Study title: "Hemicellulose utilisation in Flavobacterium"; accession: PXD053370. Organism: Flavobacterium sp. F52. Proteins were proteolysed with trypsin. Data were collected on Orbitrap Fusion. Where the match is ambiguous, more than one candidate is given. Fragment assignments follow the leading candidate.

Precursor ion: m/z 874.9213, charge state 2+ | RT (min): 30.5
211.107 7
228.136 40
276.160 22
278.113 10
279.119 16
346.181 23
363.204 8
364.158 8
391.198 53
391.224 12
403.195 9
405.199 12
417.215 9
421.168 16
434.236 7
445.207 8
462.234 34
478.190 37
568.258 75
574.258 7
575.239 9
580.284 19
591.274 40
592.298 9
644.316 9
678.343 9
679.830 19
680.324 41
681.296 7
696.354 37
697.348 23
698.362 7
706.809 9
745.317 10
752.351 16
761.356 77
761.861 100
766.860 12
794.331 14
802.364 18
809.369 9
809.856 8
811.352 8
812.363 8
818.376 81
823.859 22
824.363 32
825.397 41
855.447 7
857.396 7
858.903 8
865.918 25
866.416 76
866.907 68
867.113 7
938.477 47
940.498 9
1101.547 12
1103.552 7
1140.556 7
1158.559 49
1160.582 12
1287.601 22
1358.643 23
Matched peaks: y2 +EK at 276.160, y3 +E at 405.199, y4 +Y at 568.258, y5 +K at 696.354, y6 +E at 825.397, y7 +L at 938.477, y8 +Y at 1101.547, y9 +G at 1158.559, y10 +E at 1287.601, y10++ at 644.316, y11 +A at 1358.643, y11++ at 679.830, y12++ +Y at 761.356, y13++ +N at 818.376, b2 +IN at 228.136, b3 +Y at 391.198, b4 +A at 462.234, b5 +E at 591.274, b7 +GY at 811.352, y5-H2O at 678.343, y9-H2O at 1140.556, y12-H2O++ at 752.351, y13-H2O++ at 809.369, y13-NH3++ at 809.856, b2-NH3 at 211.107, b4-NH3 at 445.207, b5-NH3 at 574.258, b7-NH3 at 794.331, a3 at 363.204, a4 at 434.236, prec-H2O++ at 865.918, prec-NH3++ at 866.416, int NY at 278.113, int YAEG at 421.168, int NYAE at 478.190, y12++ M+1 at 761.861
Possible identities:
1. INYAEGYLEKYEEK | very strong
Explained intensity: 71% | Cleavages seen: 12 of 13 | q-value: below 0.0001 | Stretches of unproven order: E13-K14